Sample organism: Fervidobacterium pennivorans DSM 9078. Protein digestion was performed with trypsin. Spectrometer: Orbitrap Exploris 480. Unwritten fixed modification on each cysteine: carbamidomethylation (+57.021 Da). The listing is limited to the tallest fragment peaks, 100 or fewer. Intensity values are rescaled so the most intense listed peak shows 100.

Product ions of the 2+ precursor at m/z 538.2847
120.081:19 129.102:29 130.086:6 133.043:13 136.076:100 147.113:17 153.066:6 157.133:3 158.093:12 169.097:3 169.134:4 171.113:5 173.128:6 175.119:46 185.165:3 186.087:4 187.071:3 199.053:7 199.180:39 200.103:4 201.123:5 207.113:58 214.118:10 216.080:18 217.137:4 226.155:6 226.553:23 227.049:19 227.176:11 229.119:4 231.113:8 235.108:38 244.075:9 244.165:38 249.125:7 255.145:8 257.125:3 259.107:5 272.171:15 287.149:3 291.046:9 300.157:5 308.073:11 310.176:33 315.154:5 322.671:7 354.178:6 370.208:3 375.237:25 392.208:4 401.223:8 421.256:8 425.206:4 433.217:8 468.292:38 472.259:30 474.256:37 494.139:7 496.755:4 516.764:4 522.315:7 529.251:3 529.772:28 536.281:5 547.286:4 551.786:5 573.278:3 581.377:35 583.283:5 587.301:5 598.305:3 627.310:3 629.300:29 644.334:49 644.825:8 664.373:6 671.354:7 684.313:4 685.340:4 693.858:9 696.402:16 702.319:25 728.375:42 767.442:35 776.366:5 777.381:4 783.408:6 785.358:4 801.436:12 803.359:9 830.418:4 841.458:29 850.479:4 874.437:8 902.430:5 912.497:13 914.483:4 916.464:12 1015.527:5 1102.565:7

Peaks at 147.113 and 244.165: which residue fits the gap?
The residue mass of proline (P) is 97.053, which matches the gap of 97.052.

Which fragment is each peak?
147.113: y1 +K | 244.165: y2 +P | 472.259: y4 +PM | 671.354: y6 +AQ | 728.375: y7 +G | 841.458: y8 +L | 912.497: y9 +A | 235.108: b2 +YA | 129.102: y1-H2O | 130.086: y1-NH3 | 226.155: y2-H2O | 207.113: a2 | 529.772: p-NH3(2+) | 257.125: internal GAQ | 354.178: internal GAQP | 370.208: internal LGAQ | 136.076: imm. Y

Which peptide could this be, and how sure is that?
YALGAQPMPK (secure, 99%)

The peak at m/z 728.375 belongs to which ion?
The ion observed at m/z 728.375 is y7. It represents the last 7 residues (GAQPMPK), charge 1+.

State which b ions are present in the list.
b2.

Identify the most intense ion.
Ion: imm. Y. m/z: 136.076. Corresponds to the immonium ion of tyrosine.